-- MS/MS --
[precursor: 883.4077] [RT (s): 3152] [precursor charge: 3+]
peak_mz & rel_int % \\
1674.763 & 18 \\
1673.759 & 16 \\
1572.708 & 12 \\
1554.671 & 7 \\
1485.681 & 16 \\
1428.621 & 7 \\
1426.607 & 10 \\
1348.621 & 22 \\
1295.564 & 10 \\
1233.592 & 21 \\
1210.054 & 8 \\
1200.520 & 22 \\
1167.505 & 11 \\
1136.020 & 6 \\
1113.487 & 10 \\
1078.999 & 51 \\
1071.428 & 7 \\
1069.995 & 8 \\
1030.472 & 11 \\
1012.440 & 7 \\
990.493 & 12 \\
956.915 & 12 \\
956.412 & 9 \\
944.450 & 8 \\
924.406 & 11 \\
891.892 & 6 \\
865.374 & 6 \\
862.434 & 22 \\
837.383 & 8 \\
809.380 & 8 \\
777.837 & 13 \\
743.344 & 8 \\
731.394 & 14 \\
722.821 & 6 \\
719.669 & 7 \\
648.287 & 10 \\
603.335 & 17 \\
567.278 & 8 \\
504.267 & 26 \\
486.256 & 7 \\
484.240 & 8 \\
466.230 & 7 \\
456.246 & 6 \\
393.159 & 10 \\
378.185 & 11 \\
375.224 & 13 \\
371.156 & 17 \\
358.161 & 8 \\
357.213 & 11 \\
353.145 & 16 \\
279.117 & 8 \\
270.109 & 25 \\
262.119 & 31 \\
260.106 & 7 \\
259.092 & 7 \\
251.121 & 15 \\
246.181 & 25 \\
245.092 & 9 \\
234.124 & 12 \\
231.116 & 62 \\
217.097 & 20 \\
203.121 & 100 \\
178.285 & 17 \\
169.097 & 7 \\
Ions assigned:
y2 +VK	246.181
y3 +E	375.224
y4 +E	504.267
y5 +V	603.335
y6 +Q	731.394
y7 +M	862.434
y8 +Q	990.493
y10 +GW	1233.592
y11 +D	1348.621
y12 +H	1485.681
y12 2+	743.344
y13 +S	1572.708
y14 +T	1673.759
y14 2+	837.383
y16 2+ +TI	944.450
y18 2+ +GD	1030.472
y19 2+ +P	1078.999
y20 2+ +N	1136.020
b2 +VM	231.116
b3 +F	378.185
y3-H2O	357.213
y4-H2O	486.256
y19-H2O 2+	1069.995
a2	203.121
int. FN-CO	234.124
int. MF-CO	251.121
int. EE	259.092
int. QM	260.106
int. FN	262.119
int. PGD	270.109
int. MF	279.117
int. VEE	358.161
int. PGDT	371.156
int. MFN	393.159
int. PGDTI	484.240
y14 isotope	1674.763
Proposed sequence: VMFNPGDTITSHDGWQMQVEEVK - 99%
Modified residues: none; Formula: C115H174N30O38S2; Matched intensity: 71%; Cleavages seen: 17 of 22; Protein: RNA polymerase-associated protein RapA (rapA, P60241); Residues: 53-75; Precursor neutral mass: 2647.201 Da

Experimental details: Species sampled: Escherichia coli. Sample conditions: run type: fraction series; strain: K12; material: affinity pull-down eluate from cell lysate; genotype: SPA-tagged yacL; treatment: anti-FLAG pull-down, bait YacL; extract: sulfo-SDA crosslinked tryptic peptides, peptide size exclusion fraction; fraction: SEC fraction 08. enzyme=trypsin. The peptides were measured on Orbitrap Fusion Lumos.